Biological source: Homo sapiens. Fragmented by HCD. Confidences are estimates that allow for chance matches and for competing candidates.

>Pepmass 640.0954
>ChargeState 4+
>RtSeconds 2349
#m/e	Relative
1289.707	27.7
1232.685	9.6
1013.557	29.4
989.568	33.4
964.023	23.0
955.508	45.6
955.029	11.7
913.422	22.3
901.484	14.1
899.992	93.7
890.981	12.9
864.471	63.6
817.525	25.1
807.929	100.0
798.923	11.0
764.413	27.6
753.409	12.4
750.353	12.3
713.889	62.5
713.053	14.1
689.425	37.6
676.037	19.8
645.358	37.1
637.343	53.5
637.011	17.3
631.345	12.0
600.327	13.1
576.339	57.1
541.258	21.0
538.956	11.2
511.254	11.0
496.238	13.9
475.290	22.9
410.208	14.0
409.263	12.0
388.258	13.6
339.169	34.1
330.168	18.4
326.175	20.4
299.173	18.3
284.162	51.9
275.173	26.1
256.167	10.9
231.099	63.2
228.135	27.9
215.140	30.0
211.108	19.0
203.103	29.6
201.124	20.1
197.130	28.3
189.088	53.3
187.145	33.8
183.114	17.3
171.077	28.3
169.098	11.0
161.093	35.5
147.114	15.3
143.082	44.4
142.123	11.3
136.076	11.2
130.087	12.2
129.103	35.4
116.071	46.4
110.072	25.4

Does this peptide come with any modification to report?
No modification to report.

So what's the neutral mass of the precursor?
It comes to 2556.352 Da, via (m/z − 1.00728) × 4.

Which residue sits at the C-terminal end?
K (lysine).

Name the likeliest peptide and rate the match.
STLTEVQAISTHGGSVGDKITSLGAK (very strong, 99%)

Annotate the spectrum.
110.072,imm. H
129.103,y1-H2O
130.087,y1-NH3
147.114,y1
161.093,a2
171.077,b2-H2O
187.145,internal TL-CO
189.088,b2
197.130,internal TL-H2O
201.124,y2-NH3
203.103,internal TE-CO
215.140,internal TL
228.135,internal VQ
231.099,internal TE
275.173,y3
284.162,b3-H2O
299.173,internal VQA
330.168,internal TEV
388.258,y4
409.263,y8++
475.290,y5
538.956,y17+++
576.339,y6
600.327,y19+++
645.358,y14++
676.037,y21+++
689.425,y7
713.889,y15++
764.413,y16++
798.923,y17-H2O++
807.929,y17++
817.525,y8
864.471,y18++
890.981,y19-H2O++
899.992,y19++
955.508,y20-NH3++
964.023,y20++
989.568,y10
1013.557,y21++
1232.685,y13
1289.707,y14

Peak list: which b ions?
b2.

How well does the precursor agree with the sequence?
Calculation gives m/z 640.0922, hence an error of +5.1 ppm.